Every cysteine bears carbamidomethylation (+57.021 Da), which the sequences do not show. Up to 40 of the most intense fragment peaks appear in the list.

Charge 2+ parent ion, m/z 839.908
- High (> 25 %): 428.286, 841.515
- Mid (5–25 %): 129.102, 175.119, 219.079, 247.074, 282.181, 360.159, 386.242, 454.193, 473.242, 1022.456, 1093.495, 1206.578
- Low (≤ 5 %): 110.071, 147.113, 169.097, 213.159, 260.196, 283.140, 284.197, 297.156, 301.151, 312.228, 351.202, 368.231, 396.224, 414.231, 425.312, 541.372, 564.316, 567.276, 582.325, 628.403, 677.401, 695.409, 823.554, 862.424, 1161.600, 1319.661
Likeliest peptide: DMLLLACSQDEQKK
Match confidence: 0.99
Molecular formula: C69H119N19O25S2
Calculated mass: 1677.8066 Da
Cleavages seen: 7 of 13
From protein: Rho-associated protein kinase 1 (Rock1, P70335)
Taxon: Mus musculus
Measured neutral mass: 1677.801 Da
Order not shown by the fragments: D1-M2, S8-K13
Peak labels:
y1-H2O 129.102
y1 147.113
a2 219.079
b2 247.074
b3 360.159
y3-NH3 386.242
b4 473.242
y7 862.424
y8 1022.456
y9 1093.495
y10 1206.578
y11 1319.661

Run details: Sample from Mus musculus. The protease here was trypsin. Tandem mass spectra were obtained on Orbitrap Exploris 480 by means of HCD fragmentation.